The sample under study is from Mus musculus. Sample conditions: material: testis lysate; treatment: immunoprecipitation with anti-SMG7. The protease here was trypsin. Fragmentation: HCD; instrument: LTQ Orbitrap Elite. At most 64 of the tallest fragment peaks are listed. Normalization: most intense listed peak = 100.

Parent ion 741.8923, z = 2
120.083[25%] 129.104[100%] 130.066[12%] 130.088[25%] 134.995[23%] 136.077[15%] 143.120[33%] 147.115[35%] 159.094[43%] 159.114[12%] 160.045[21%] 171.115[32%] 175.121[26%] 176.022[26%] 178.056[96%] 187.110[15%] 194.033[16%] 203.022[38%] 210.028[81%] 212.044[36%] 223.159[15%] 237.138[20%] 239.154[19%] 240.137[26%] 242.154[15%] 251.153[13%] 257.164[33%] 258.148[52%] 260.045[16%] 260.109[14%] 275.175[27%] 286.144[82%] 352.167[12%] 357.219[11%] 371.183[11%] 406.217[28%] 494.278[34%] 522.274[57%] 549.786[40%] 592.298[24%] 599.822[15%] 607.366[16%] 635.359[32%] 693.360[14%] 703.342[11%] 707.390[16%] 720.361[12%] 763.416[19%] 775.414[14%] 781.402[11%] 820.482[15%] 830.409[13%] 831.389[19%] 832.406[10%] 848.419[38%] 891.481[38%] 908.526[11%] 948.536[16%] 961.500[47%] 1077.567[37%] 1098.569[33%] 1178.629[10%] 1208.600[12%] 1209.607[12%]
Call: GLDVHIQQWMQK
Probability correct: 0.90
Mods: none
Error: +16.9 ppm
Cleavages seen: 10 of 11
From protein: RIKEN cDNA 4930407I10 gene (4930407I10Rik, D3Z5T8)
Location: 101-112
Taxon: Mus musculus
Neutral mass: 1481.770 Da
Stretches of unproven order: G1-L2
Peak annotations:
  129.104 y1-H2O
  286.144 b3
  522.274 b5
  258.148 a3
  961.500 y7
  159.094 Imm-W
  549.786 y8++
  891.481 b8
  848.419 y6
  1077.567 b9
  147.115 y1
  494.278 a5
  143.120 a2
  257.164 y2-H2O
  1098.569 y8
  635.359 b6
  171.115 b2
  406.217 y3
  275.175 y2
  130.088 y1-NH3
  592.298 y4
  237.138 int(VH)
  831.389 y6-NH3
  763.416 b7
  607.366 a6
  242.154 int(IQ)
  223.159 int(HI-CO)
  260.109 int(MQ)
  251.153 int(HI)
  720.361 y5
  352.167 int(DVH)
  1209.607 b10 iso1
  1208.600 b10